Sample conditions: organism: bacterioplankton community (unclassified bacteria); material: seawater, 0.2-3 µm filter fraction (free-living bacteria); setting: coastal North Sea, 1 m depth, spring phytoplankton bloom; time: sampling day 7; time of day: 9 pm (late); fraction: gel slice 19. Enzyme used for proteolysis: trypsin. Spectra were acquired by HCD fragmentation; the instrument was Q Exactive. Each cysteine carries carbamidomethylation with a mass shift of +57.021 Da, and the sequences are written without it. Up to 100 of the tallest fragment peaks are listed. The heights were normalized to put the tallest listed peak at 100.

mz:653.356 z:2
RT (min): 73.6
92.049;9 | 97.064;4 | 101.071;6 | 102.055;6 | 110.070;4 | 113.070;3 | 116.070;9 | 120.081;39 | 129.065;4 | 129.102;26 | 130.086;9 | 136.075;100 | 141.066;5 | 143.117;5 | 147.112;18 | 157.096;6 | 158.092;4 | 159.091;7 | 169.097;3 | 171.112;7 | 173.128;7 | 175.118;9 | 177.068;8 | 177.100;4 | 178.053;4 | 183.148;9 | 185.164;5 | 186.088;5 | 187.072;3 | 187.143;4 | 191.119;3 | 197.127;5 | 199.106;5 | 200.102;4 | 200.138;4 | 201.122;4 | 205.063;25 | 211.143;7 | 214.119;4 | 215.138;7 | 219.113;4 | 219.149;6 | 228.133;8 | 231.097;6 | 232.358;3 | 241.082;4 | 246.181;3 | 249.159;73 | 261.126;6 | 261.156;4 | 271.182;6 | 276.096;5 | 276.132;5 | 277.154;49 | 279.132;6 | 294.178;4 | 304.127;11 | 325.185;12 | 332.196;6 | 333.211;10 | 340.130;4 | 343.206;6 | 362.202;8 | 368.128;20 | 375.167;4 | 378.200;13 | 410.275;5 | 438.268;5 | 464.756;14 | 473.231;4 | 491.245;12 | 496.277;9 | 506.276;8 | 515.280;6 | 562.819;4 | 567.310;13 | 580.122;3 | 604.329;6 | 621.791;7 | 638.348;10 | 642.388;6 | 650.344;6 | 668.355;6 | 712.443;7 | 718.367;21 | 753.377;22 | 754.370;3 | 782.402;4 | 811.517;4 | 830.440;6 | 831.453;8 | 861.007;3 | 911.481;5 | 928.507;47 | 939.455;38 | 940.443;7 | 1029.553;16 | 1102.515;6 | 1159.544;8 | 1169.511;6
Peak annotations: no assignments
Peptide: unknown
Neutral mass: 1304.697 Da